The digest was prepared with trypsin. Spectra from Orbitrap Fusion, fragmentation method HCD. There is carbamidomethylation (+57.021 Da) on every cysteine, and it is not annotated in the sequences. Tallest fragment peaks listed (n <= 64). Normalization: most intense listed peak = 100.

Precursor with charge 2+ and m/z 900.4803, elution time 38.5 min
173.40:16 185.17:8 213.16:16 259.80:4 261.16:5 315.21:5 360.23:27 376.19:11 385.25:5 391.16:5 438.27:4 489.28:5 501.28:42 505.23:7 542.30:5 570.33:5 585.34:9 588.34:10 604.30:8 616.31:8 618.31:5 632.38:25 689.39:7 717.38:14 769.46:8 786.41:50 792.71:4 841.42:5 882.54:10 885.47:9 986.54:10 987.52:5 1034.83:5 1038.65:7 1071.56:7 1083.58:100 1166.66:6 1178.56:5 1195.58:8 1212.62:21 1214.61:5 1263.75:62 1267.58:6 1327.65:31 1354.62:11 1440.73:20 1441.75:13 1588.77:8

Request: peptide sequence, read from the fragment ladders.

The precursor ion (m/z 900.4803, charge 2+) has a neutral mass of 1798.946 Da.

Reading the y ions from the C-terminus, with water plus a proton (19.018) as the start:
y(n) 501.28: +482.26 = a stretch of undetermined residues
y(n) 616.31: +115.03 = D
y(n) 786.41: +170.10 = possibly A + V, or G + L/I
y(n) 885.47: +99.06 = V
y(n) 986.54: +101.07 = T
y(n) 1083.58: +97.04 = P
y(n) 1212.62: +129.04 = E
y(n) 1327.65: +115.03 = D
y(n) 1440.73: +113.08 = L/I
Taking the last y ion from MH+ leaves 359.22 = a stretch of undetermined residues

Stepping through the b ions from the N-terminus, beginning from a proton (1.007):
b2 213.16: +212.15 = possibly L/I + V
b3 360.23: +147.07 = F
b5 588.34: +228.11 = possibly D + L/I, or E + V, or M + P
b6 717.38: +129.04 = E
b(n) 1071.56: +354.18 = a stretch of undetermined residues

Across the two ladders, b 1071.56 to the complement of y 786.41: 57.01 = G
Across the two ladders, b 1071.56 to the complement of y 616.31: 113.09 = L/I

That gives {212.15}FLDEPTVGLD{482.26}; these steps do not settle the rest. I and L are not distinguished.

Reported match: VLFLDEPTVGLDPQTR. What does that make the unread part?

- VL: calculated 212.152, observed 212.15
- PQTR: calculated 482.260, observed 482.26
Total: 1798.947 Da calculated, 1798.946 Da from the precursor.

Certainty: secure, 99%
Fragment assignments: {"185.17": "a2", "213.16": "b2", "261.16": "internal LF", "360.23": "b3", "376.19": "internal FLD", "489.28": "internal LFLD", "501.28": "y4", "505.23": "internal FLDE", "542.30": "y10^2", "570.33": "b5-18", "588.34": "b5", "616.31": "y5", "689.39": "a6", "717.38": "b6", "786.41": "y7", "885.47": "y8", "986.54": "y9", "1071.56": "b10", "1083.58": "y10", "1166.66": "b11-18", "1195.58": "y11-17", "1212.62": "y11", "1327.65": "y12", "1440.73": "y13"}